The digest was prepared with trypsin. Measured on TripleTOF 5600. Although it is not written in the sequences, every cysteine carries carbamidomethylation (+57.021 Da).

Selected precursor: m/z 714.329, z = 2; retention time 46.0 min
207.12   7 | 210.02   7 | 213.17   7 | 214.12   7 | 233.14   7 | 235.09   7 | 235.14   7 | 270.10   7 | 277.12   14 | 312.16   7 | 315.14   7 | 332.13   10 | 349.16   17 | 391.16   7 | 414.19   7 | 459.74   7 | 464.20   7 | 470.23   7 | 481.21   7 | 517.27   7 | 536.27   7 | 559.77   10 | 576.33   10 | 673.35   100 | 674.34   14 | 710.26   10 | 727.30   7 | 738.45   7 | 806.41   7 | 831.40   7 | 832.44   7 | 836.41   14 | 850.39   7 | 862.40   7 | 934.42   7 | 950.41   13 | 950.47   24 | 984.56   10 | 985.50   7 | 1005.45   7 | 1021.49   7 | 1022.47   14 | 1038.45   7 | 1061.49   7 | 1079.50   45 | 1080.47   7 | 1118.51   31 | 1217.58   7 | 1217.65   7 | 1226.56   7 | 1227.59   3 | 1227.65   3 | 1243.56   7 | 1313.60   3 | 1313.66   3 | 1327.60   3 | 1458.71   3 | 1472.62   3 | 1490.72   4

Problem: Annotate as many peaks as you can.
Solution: b3-17 at 332.13 | int. FEN at 391.16 | y5 at 673.35 | y6 at 836.41 | y7 at 950.47 | y8-18 at 1061.49 | y8 at 1079.50 | y9 at 1226.56 | y10 at 1313.60

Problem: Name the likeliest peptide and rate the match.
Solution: NSFENYPCLQR (prob. 90%)

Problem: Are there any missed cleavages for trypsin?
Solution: It has none.